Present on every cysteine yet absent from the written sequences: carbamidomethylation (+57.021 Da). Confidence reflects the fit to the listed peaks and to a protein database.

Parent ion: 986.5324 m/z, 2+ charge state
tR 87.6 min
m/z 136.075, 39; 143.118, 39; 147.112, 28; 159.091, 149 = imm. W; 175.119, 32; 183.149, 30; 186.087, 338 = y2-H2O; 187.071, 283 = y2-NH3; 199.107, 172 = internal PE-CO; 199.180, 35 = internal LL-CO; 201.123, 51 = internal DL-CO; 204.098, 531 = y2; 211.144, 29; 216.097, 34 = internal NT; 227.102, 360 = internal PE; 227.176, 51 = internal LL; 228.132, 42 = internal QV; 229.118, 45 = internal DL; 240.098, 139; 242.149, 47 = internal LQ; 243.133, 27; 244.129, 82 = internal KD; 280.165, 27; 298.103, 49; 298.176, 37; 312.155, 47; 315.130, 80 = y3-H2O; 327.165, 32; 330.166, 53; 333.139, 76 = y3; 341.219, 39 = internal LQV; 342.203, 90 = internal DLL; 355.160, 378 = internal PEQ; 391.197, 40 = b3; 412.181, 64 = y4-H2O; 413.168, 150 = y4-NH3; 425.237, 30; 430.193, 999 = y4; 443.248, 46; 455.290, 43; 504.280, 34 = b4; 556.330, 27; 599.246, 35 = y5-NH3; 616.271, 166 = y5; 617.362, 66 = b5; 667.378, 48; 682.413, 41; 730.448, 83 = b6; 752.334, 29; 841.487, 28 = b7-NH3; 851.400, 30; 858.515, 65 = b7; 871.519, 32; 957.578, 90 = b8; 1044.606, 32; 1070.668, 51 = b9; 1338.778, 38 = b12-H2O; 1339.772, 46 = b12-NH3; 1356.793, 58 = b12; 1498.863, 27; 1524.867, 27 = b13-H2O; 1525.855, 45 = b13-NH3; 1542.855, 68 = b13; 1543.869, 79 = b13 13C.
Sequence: FKDLLLQVLNTAWPEQG, probability 99%
Formula: C92H142N22O26; Theoretical neutral mass: 1971.0466 Da; Precursor mass error: +1.9 ppm; Matched intensity: 84%; Bond coverage: 11 of 16; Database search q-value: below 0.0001; Taxon: Phaeodactylum tricornutum; Neutral mass: 1971.050 Da; Order taken from the database: F1-D3, N10-A12, Q16-G17

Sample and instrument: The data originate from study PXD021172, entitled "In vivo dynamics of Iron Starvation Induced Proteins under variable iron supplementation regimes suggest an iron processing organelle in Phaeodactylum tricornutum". Sampled organism(s): Phaeodactylum tricornutum. Sample details: material: cells. The proteins were cleaved with trypsin. Acquired on Q Exactive Plus.